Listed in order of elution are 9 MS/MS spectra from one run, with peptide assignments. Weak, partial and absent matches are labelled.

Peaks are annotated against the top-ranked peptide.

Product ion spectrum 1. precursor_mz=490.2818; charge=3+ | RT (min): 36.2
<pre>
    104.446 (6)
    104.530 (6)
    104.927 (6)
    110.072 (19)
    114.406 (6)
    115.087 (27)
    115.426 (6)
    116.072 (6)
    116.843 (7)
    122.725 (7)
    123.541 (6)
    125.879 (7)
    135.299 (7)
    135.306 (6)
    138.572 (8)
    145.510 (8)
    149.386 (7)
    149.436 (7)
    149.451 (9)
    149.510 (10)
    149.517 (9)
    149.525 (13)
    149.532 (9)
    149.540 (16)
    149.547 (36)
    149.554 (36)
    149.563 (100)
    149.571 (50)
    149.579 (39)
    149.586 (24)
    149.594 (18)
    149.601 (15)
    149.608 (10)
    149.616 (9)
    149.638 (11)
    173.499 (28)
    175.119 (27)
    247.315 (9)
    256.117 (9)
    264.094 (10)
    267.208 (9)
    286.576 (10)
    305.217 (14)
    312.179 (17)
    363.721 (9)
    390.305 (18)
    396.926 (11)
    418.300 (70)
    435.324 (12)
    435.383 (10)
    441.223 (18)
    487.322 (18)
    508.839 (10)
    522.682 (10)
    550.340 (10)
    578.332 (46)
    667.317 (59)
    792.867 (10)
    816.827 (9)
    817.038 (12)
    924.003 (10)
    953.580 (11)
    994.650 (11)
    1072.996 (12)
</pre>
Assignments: -
Best match: no confident match
Measured neutral mass: 1467.824 Da

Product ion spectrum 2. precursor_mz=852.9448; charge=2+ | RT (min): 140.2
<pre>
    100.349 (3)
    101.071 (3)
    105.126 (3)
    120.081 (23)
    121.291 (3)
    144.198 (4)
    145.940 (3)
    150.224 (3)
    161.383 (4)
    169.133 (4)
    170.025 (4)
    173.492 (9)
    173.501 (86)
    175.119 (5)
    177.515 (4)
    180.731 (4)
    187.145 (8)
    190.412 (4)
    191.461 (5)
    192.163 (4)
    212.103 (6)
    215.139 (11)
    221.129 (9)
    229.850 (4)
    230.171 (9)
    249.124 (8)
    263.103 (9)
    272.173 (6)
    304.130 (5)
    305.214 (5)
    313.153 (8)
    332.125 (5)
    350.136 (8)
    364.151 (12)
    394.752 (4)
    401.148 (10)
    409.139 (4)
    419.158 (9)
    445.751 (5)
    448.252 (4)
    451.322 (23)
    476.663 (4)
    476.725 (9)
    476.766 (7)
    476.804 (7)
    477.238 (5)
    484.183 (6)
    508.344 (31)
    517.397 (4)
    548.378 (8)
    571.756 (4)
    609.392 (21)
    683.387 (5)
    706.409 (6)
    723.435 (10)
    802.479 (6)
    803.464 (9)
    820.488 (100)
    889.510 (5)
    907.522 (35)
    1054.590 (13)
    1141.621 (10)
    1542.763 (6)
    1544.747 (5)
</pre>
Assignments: -
Best match: unassigned
Measured neutral mass: 1703.875 Da

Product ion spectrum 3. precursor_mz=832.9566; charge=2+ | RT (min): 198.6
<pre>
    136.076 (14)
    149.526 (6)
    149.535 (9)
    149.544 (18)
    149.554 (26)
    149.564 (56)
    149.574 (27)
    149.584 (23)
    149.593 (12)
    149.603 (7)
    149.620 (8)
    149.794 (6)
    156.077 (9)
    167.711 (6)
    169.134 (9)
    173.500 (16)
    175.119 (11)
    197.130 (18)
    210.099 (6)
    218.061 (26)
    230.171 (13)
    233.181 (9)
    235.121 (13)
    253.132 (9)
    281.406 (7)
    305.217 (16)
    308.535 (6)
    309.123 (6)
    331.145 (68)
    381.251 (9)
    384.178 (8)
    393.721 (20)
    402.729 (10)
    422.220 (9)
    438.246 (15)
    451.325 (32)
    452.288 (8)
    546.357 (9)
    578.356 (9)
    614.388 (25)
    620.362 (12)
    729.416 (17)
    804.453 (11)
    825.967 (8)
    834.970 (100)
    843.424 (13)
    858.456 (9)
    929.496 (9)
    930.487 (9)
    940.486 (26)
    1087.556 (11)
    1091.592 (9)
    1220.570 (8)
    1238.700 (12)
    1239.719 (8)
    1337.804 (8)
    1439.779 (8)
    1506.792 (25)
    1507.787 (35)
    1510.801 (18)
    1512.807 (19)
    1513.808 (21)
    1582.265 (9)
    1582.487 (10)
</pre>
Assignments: -
Best match: no confident match
Measured neutral mass: 1663.899 Da

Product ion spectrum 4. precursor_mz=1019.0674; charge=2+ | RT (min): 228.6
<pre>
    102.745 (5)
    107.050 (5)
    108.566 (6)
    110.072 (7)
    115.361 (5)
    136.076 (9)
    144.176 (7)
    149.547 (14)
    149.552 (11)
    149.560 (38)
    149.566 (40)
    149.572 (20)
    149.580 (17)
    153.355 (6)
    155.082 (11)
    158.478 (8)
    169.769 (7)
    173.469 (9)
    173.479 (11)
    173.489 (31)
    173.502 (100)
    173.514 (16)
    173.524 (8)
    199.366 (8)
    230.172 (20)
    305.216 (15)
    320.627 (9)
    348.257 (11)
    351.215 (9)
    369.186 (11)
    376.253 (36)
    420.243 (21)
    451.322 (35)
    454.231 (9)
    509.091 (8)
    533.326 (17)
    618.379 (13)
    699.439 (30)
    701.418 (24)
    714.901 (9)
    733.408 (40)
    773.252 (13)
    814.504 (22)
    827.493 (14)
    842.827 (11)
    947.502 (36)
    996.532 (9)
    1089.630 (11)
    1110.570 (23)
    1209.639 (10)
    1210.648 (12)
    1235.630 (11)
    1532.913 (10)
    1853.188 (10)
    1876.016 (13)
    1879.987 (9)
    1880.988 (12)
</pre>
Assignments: -
Best match: none found
Measured neutral mass: 2036.120 Da
Part of the spectrum fits: [+304.2071]-ALEDVDYVQTFK[+304.2071] (2+, m/z 1018.56): y1 451.322, b3 618.379, y3 699.439, b4 733.408, y4 827.493, b6 947.502, y6 1089.630, b7 1110.570, b8 1209.639

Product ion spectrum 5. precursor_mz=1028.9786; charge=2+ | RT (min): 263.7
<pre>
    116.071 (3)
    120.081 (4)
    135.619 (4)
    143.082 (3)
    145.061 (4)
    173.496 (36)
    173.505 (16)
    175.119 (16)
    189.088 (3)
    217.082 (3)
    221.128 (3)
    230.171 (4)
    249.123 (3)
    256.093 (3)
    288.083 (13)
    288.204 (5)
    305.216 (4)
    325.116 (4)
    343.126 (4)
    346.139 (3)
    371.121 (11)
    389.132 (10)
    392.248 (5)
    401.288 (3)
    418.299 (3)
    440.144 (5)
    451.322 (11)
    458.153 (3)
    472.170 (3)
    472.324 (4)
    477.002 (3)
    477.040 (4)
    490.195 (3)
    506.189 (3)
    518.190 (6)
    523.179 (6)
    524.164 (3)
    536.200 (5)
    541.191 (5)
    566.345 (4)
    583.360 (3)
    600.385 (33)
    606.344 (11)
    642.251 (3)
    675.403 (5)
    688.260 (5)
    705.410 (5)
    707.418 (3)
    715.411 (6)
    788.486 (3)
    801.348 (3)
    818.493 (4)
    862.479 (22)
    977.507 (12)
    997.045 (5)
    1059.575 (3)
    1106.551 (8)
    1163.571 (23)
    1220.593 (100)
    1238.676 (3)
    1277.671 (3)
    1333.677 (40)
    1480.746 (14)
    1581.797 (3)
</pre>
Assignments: -
Best match: none found
Measured neutral mass: 2055.943 Da

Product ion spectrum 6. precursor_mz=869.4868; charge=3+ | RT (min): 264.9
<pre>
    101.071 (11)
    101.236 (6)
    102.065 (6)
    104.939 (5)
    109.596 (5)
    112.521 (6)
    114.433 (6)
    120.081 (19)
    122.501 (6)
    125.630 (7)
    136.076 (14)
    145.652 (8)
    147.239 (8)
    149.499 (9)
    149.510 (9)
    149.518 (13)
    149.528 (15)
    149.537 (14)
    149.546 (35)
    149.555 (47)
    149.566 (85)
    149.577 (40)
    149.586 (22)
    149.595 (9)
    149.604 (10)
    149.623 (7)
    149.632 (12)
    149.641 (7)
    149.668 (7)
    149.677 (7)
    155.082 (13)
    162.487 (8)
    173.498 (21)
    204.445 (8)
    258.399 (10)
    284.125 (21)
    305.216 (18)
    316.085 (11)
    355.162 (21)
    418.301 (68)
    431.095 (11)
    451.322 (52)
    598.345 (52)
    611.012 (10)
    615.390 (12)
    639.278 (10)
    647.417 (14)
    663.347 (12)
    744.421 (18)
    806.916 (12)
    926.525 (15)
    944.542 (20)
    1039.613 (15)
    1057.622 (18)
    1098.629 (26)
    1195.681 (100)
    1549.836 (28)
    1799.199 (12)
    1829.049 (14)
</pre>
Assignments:
  101.071 imm. Q
  284.125 internal PGE
  305.216 cleaved tag
  355.162 internal PGEA
  418.301 b1
  598.345 y12 2+
  744.421 b5
  926.525 b7-H2O
  944.542 b7
  1039.613 b8-H2O
  1057.622 b8
  1098.629 y11
  1195.681 y12
  1549.836 y16
Best match: [+304.2071]-LPGGDLSLPGEAPPATVQAATLAR - fairly high
Calculated mass: 2605.4400 Da | Measured neutral mass: 2605.439 Da | Order not fixed by the main ion series: P2-D5, L6-S7, P9-A12, P14-R24

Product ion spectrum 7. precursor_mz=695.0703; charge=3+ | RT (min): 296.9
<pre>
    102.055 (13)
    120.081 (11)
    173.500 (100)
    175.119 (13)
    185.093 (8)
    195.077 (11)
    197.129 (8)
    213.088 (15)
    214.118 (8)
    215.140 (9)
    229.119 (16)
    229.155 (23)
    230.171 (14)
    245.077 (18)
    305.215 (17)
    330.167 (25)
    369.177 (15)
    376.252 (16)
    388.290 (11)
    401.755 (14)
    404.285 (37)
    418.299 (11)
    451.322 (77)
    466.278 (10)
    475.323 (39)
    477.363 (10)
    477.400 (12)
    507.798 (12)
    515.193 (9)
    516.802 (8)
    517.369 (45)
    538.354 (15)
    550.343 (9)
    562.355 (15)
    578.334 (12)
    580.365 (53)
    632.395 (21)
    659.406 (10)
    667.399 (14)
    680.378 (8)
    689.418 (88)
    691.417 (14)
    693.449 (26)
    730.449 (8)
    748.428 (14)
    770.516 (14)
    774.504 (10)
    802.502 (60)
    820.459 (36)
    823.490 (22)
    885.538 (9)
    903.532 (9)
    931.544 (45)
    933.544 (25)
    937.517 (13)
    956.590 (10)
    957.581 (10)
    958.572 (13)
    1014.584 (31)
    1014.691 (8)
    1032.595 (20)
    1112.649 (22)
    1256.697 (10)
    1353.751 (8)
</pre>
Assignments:
  102.055 imm. E
  197.129 internal TL-H2O
  215.140 internal TL
  229.119 internal ID
  245.077 internal DE
  305.215 cleaved tag
  330.167 internal TLD
  404.285 b1
  451.322 y1
  516.802 y6-H2O 2+
  517.369 b2
  562.355 y2-H2O
  580.365 y2
  632.395 b3
  689.418 b4
  693.449 y3
  774.504 a5
  802.502 b5
  931.544 b6
  937.517 y5
  1014.584 b7-H2O
  1032.595 b7
Best match: [+304.2071]-VIDGLETLDELEK[+304.2071] selected as M+1 - fairly high
Calculated mass: 2081.1753 Da | Measured neutral mass: 2082.189 Da (M+1 peak) | Order not fixed by the main ion series: D9-E10

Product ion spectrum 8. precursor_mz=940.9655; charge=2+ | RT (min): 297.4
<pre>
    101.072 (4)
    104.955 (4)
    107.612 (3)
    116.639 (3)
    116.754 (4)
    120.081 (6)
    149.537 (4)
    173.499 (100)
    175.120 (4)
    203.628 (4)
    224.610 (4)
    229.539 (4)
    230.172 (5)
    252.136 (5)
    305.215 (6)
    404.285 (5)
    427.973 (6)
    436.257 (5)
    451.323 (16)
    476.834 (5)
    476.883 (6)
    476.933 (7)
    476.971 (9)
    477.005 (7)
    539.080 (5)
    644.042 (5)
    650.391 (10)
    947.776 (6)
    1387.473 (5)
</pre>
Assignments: -
Best match: none found
Measured neutral mass: 1879.916 Da

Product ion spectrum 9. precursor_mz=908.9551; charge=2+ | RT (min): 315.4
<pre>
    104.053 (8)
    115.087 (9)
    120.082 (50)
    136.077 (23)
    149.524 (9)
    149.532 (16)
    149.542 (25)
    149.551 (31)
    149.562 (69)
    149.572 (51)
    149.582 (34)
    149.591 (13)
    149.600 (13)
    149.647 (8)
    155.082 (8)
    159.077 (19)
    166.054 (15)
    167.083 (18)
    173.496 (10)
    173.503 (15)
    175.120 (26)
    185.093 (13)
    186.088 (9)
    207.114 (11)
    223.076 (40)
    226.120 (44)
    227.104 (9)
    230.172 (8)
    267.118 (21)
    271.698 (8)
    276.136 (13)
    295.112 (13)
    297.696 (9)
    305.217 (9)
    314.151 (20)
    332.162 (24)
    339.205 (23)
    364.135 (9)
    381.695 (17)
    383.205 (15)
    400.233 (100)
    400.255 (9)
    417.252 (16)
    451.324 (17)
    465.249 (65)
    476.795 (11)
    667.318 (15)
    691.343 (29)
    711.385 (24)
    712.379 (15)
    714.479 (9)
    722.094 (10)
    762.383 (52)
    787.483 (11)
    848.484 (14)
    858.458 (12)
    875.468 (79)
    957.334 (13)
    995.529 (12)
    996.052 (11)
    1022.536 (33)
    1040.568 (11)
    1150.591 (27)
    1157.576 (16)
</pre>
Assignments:
  104.053 imm. M
  120.082 imm. F
  175.120 y1
  305.217 cleaved tag
  400.233 y4-H2O
  465.249 b1
  667.318 b3
  1022.536 y10
  1150.591 y11
Best match: [+304.2071]-C[+57.0215]MAQVFATGEVSGR - very low
Measured neutral mass: 1815.896 Da

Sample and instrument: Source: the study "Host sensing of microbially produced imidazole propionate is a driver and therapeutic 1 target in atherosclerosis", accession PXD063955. The biological source of the sample is Mus musculus. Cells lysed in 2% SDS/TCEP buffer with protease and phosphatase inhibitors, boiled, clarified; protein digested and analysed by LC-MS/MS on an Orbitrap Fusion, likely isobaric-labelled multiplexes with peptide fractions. Protease: trypsin. Mass spectrometer: Orbitrap Fusion. Fragmentation method: HCD.